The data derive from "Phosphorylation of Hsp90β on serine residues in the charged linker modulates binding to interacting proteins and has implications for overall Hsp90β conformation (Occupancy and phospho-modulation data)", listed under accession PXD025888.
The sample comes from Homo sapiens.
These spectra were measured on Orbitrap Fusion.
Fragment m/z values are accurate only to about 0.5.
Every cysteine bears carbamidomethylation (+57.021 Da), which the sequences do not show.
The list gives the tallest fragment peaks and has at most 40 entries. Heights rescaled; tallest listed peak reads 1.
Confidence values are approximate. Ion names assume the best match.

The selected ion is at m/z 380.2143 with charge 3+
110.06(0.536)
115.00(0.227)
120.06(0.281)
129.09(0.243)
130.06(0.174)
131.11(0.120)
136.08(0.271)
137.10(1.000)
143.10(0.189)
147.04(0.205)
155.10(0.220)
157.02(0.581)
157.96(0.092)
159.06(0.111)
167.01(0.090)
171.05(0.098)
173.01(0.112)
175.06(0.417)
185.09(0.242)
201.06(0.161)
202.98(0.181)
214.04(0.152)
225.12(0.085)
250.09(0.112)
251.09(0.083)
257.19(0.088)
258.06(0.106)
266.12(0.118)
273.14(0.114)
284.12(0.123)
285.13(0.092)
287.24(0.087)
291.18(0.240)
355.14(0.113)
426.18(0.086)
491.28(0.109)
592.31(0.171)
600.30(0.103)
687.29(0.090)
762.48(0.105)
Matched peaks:
155.10 y_1
291.18 y_2
491.28 y_4
592.31 y_5
762.48 y_7
284.12 y_8(3+)
202.98 b_2
137.10 y_1-H2O
273.14 y_2-H2O
185.09 b_2-H2O
175.06 a_2
Best hit: SDSSGLTSLK[+8.0142]K[+8.0142] - almost certain
Modifications: a heavy SILAC label on K10 and a heavy SILAC label on K11
Elemental formula: C34[13C]12H83N9[15N]4O19
Error: -0.1 ppm
Intensity explained: 38%
Bonds covered: 7 of 10
Source protein: Nucleolar protein 8 (NOL8, Q76FK4)
Residues: 712-722
Protein's organism: Homo sapiens
Precursor neutral mass: 1137.621 Da